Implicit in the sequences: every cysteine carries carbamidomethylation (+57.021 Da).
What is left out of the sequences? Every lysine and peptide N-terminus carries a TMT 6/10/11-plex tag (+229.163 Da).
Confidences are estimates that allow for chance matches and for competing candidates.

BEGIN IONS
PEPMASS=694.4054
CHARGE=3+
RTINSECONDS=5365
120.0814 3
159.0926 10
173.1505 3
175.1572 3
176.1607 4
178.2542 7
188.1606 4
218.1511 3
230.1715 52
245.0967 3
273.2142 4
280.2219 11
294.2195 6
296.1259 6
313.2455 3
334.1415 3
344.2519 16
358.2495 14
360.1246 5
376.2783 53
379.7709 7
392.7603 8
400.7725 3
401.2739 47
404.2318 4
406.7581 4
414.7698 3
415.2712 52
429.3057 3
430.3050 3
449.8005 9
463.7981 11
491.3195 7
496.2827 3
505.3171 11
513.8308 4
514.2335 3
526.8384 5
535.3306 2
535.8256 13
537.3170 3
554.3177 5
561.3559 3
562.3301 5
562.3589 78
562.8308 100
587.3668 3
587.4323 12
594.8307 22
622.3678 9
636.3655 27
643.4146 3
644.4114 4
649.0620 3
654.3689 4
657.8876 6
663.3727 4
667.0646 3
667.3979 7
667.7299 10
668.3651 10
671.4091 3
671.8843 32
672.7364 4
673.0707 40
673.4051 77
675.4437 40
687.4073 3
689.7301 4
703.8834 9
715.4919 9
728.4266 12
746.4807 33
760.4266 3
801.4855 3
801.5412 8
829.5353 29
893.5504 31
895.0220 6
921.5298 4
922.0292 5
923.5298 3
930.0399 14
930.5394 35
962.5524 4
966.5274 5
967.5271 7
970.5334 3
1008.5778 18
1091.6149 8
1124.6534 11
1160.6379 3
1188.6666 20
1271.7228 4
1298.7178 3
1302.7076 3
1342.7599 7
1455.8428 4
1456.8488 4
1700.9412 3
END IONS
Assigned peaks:
- y1+ +K, 376.2783
- y2+ +W, 562.3589
- y3+ +L, 675.4437
- y4+ +A, 746.4807
- y5+ +F, 893.5504
- y6+ +D, 1008.5778
- b1+ +K, 587.4323
- b1++, 294.2195
- b2+ +Q, 715.4919
- b2++, 358.2495
- b3+ +N, 829.5353
- b3++, 415.2712
- b4++ +P, 463.7981
- b5++ +M[Oxidation], 537.3170
- b6++ +D, 594.8307
- b7++ +F, 668.3651
- b8++ +A, 703.8834
- b9++ +L, 760.4266
- y6-NH3++, 496.2827
- y7-CH4SO+, 1091.6149
- y8-CH4SO+, 1188.6666
- y9-CH4SO+, 1302.7076
- b3-NH3++, 406.7581
- b6-CH4SO+, 1124.6534
- b7-CH4SO+, 1271.7228
- b8-CH4SO+, 1342.7599
- b9-CH4SO+, 1455.8428
- a3+, 801.5412
- parent-CH4SO+++, 673.0707
- internal DFA, 334.1415
- internal PM[Oxidation]D, 360.1246
- imm. F, 120.0814
- imm. W, 159.0926
- cleaved tag, 230.1715
- parent-CH4SO+++ isotope, 673.4051
- b9-CH4SO+ isotope, 1456.8488
Candidate: KQNPM[Oxidation]DFALWK
ID confidence: 99%
Next best: none
Chemical formula: C88[13C]12H156N19[15N]3O23S
Matched intensity: 56%
Organism: Desulfitobacterium hafniense

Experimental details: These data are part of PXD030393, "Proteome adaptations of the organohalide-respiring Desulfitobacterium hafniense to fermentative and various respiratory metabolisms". The sample is from Desulfitobacterium hafniense DCB-2. Recorded for this sample: strain: DCB-2; material: cells; extract: OFF-Gel peptide fraction; fraction: 11. The digesting enzyme was trypsin. These are HCD spectra acquired on Orbitrap Fusion Lumos.